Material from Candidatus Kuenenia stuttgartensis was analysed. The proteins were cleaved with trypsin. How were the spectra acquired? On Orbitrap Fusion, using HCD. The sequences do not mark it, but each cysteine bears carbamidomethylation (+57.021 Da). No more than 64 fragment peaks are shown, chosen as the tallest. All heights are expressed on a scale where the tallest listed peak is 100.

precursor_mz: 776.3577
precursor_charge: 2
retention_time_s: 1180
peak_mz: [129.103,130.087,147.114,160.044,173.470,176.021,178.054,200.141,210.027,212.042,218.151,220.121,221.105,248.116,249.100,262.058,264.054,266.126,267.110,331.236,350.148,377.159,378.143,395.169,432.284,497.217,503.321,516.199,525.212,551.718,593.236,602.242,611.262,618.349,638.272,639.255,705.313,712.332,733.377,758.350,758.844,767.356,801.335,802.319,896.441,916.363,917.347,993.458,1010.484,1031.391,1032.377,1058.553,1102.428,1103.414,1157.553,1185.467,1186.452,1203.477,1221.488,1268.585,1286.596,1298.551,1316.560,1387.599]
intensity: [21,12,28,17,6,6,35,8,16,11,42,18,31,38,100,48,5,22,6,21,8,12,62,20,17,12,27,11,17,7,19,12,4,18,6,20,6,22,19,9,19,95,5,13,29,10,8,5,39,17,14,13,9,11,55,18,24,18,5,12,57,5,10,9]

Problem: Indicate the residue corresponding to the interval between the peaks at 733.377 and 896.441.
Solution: The interval measures 163.064 and matches tyrosine (Y), residue mass 163.063.

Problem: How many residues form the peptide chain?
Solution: Number of residues: 13.

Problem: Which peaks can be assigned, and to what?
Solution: 147.114 (y1+ +K), 218.151 (y2+ +A), 331.236 (y3+ +L), 432.284 (y4+ +T), 503.321 (y5+ +A), 618.349 (y6+ +D), 733.377 (y7+ +D), 896.441 (y8+ +Y), 1010.484 (y9+ +N), 1157.553 (y10+ +F), 1286.596 (y11+ +E), 712.332 (y12++ +H), 266.126 (b2+ +QH), 395.169 (b3+ +E), 1221.488 (b10+), 129.103 (y1-H2O+), 130.087 (y1-NH3+), 200.141 (y2-H2O+), 993.458 (y9-NH3+), 1268.585 (y11-H2O+), 248.116 (b2-H2O+), 249.100 (b2-NH3+), 377.159 (b3-H2O+), 378.143 (b3-NH3+), 525.212 (b4-NH3+), 638.272 (b5-H2O+), 639.255 (b5-NH3+), 801.335 (b6-H2O+), 802.319 (b6-NH3+), 916.363 (b7-H2O+), 917.347 (b7-NH3+), 1031.391 (b8-H2O+), 1032.377 (b8-NH3+), 516.199 (b8-H2O++), 1102.428 (b9-H2O+), 1103.414 (b9-NH3+), 551.718 (b9-H2O++), 1203.477 (b10-H2O+), 602.242 (b10-H2O++), 1316.560 (b11-H2O+), 1387.599 (b12-H2O+), 767.356 (parent-H2O++), 267.110 (internal-HE)

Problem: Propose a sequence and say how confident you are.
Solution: QHEFNYDDATLAK
Match confidence: 99%

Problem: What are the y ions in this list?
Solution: y1, y2, y3, y4, y5, y6, y7, y8, y9, y10, y11 and y12.

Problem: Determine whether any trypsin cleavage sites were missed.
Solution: Zero.

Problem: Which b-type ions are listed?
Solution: b2, b3 and b10.

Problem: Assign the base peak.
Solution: At m/z 249.100 the ion is b2-NH3+, which denotes the first 2 residues (QH), charge 1+ after loss of ammonia.